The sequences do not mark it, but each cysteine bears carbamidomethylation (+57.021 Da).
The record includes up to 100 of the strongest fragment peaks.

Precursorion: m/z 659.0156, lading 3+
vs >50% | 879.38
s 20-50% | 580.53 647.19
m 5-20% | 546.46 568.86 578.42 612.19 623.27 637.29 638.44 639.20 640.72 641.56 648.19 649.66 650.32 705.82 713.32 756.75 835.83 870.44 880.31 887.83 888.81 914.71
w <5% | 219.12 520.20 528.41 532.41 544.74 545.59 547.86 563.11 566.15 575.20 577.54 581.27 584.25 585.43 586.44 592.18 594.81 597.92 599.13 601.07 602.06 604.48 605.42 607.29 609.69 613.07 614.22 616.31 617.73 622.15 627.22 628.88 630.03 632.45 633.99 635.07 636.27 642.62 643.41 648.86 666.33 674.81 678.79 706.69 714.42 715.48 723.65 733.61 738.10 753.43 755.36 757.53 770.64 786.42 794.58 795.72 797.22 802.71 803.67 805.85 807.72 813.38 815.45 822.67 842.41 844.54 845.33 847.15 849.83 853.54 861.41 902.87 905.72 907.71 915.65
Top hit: FASGTSMASPHVAGLSTLLK
Assignment confidence: fairly high
Chemical formula: C87H143N23O27S | Monoisotopic mass: 1974.0244 Da | Precursor mass error: +0.3 ppm | Share of listed intensity explained: 44% | Residues whose order the peaks leave open: G4-T5, S6-M7, S9-A13, G14-K20
Ions assigned: 879.38 [y18++], 647.19 [y13++], 580.53 [y18-H2O+++], 870.44 [y18-NH3++ or y18-H2O++], 835.83 [y17++], 756.75 [y15++], 612.19 [y12++], 623.27 [b13++], 713.32 [y14++ or y7-H2O], 914.71 [y19++], 753.43 [b8]

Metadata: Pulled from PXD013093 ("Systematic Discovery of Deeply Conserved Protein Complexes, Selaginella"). Sample origin: Selaginella moellendorffii. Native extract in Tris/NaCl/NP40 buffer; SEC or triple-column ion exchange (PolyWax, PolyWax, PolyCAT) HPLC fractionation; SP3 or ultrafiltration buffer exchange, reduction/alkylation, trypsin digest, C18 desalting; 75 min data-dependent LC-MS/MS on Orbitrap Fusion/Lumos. Recorded for this sample: run type: fraction series; material: green tissue; extract: native protein extract, size exclusion chromatography; fraction: SEC fraction 30. For digestion, trypsin was used. Data acquired on Orbitrap Fusion Lumos. MS2 resolution: low (0.5 m/z tolerance).